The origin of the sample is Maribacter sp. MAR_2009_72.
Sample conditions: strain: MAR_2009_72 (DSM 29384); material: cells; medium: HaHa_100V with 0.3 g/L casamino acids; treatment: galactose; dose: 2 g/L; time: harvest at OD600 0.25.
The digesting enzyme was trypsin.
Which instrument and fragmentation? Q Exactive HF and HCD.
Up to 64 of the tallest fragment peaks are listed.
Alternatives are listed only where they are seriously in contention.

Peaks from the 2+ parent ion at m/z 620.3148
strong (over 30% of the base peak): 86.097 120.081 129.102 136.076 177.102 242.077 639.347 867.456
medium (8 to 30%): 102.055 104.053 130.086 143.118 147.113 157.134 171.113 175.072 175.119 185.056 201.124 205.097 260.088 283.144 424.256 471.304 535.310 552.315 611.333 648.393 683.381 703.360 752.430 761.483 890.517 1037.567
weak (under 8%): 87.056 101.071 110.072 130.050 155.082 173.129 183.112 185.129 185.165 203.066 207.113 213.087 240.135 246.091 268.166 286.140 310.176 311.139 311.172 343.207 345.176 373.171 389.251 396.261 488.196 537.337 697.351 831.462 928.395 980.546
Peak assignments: 175.119 [y1] | 389.251 [y3] | 552.315 [y4] | 639.347 [y5] | 752.430 [y6] | 867.456 [y7] | 980.546 [y8] | 1037.567 [y9] | 203.066 [b2] | 260.088 [b3] | 373.171 [b4] | 488.196 [b5] | 311.172 [y5-H2O++] | 185.056 [b2-H2O] | 242.077 [b3-H2O] | 175.072 [a2] | 345.176 [a4] | 143.118 [int GL-CO] | 171.113 [int GL] | 173.129 [int IS-CO] | 183.112 [int IS-H2O] | 201.124 [int IS] | 286.140 [int GLD] | 86.097 [immonium L/I] | 136.076 [immonium Y]
Assignment: DSGLDISYTLR, 0.99
Modified residues: none
Molecular formula: C53H86N14O20
Share of listed intensity explained: 51%
Backbone bonds with an ion: 8 of 10
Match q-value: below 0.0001
Precursor neutral mass: 1238.615 Da